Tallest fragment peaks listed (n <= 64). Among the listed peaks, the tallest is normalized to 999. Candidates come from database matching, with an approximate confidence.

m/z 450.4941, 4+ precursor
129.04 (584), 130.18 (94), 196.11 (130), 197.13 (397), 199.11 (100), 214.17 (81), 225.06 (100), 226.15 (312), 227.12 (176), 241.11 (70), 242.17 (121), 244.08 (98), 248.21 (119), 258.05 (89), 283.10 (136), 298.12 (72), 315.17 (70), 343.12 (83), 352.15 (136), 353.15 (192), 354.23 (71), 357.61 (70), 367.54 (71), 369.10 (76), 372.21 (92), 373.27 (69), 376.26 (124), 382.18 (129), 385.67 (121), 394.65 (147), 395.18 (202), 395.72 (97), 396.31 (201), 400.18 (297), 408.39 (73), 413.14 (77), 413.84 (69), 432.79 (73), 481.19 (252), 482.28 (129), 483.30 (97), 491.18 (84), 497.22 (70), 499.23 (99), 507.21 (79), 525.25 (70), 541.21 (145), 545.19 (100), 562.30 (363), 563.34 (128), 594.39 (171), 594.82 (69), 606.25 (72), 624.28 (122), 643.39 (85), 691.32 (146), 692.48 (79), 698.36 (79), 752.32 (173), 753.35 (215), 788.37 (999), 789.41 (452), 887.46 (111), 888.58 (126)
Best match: QIQELGDKVPEADKTK - 99%
PTMs: none | Elemental formula: C77H131N21O28 | Theoretical neutral mass: 1797.9472 Da | Error: +0.0 ppm | Intensity explained: 47% | Protein: Chaperone protein DnaK (dnaK, Q116E2) | Taxon: Trichodesmium erythraeum | Stretches of unproven order: Q1-I2, Q3-E4, L5-K8, T15-K16
Identified fragments:
788.37,y7
129.04,y1-H2O
789.41,y7 M+1
562.30,y5
481.19,b4-H2O
353.15,b3-NH3
594.39,y11++ or b5-H2O
394.65,y7++
691.32,y6
352.15,b3-H2O
563.34,y5 M+1
376.26,y3
242.17,b2
248.21,y2
887.46,y8
225.06,b2-NH3
499.23,b4
491.18,y4
214.17,a2
692.48,y6 M+1
497.22,b9-H2O++

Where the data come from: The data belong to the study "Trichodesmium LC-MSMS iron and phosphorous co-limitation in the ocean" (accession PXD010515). The biological material was derived from Trichodesmium erythraeum IMS101. Recorded for this sample: strain: IMS101. The proteins had been digested by trypsin. MS/MS acquired on Orbitrap Fusion. Fragment tolerance: 0.5 m/z.